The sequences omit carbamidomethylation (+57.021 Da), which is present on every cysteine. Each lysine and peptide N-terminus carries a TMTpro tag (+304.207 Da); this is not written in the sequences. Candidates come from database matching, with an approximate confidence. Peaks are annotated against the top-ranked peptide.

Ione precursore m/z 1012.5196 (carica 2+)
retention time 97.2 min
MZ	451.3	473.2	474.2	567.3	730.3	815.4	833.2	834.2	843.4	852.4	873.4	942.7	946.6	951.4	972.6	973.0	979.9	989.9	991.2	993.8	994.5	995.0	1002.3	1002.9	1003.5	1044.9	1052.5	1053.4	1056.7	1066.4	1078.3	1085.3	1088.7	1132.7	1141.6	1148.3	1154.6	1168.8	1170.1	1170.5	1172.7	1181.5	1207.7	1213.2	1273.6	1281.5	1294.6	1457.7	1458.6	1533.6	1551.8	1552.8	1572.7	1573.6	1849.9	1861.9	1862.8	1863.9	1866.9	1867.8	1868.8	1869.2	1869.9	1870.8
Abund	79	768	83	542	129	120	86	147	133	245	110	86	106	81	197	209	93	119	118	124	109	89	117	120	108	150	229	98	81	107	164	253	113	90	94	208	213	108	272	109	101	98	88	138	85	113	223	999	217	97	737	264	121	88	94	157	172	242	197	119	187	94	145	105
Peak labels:
* 1457.7 = y12
* 473.2 = y4
* 1551.8 = b10
* 567.3 = b2
* 1552.8 = b10 iso1
* 852.4 = y7
* 1052.5 = y9
* 1294.6 = y11
* 1458.6 = y12 iso1
* 1154.6 = b7-H2O
* 972.6 = b5
* 843.4 = b4
* 730.3 = b3
* 1572.7 = y13
* 815.4 = a4
* 1172.7 = b7
* 1053.4 = y9 iso1
* 1181.5 = y10
* 1849.9 = b13
* 1573.6 = y13 iso1
* 1273.6 = b8
* 474.2 = y4 iso1
* 951.4 = y8
Rank 1: FDYIETVTYDGIQR
Estimated probability: 0.99
Mods: only the fixed ones
Elemental formula: C86[13C]7H139N19[15N]2O29
Matched intensity: 52%
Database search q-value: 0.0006
Observed mass: 2023.025 Da
Stretches of unproven order: Y9-D10, G11-Q13

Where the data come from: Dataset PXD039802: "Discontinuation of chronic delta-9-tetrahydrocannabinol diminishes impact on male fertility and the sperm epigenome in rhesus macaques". The sample comes from Macaca mulatta. Conditions of this sample: run type: fraction series; material: seminal fluid; mixed conditions: pre-THC, moderate THC, heavy THC and post-discontinuation samples plus pooled reference. The digesting enzyme was trypsin. The spectra were recorded on Orbitrap Fusion. Fragment masses are of low resolution, good to about 0.5 m/z.